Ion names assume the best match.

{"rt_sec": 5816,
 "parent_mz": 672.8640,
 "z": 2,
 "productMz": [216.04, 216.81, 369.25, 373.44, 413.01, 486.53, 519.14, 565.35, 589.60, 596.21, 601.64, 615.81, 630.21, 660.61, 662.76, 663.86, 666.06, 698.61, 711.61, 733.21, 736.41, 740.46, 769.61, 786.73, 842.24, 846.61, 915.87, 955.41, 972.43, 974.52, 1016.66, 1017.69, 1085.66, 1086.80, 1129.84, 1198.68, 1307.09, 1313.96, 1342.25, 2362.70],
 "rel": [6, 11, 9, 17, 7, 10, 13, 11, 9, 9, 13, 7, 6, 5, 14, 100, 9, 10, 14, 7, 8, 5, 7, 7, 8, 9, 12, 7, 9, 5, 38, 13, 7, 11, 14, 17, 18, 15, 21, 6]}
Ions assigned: 663.86 -> prec-18^2, 1016.66 -> y(9), 1198.68 -> b(11), 373.44 -> y(3), 1129.84 -> y(10), 1017.69 -> y(9) isotope, 915.87 -> y(8), 565.35 -> y(10)^2, 486.53 -> y(4), 972.43 -> b(9), 955.41 -> b(9)-17, 769.61 -> y(7)-17, 786.73 -> y(7), 615.81 -> y(11)^2, 1085.66 -> b(10), 216.04 -> b(2)
Plausible peptides:
* NTITEDGQLLLK (prob. 99%)
Modifications: none; Formula: C58H101N15O21; Calculated monoisotopic mass: 1343.7296 Da; Precursor error: -12.0 ppm; Backbone bonds with an ion: 9 of 11; Protein's organism: Desulfonema magnum; Residues the ladder does not order: D6-Q8

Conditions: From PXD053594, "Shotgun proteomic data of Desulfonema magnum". The sample was prepared from Desulfonema magnum str. Montpellier. Sample conditions: material: cells; medium: phenylacetate; extract: whole-cell lysate, in-solution tryptic digest (shotgun). The peptides come from proteins digested with trypsin. The instrument in this experiment was Bruker Daltonics amaZon series. Fragment masses are of low resolution, good to about 0.5 m/z.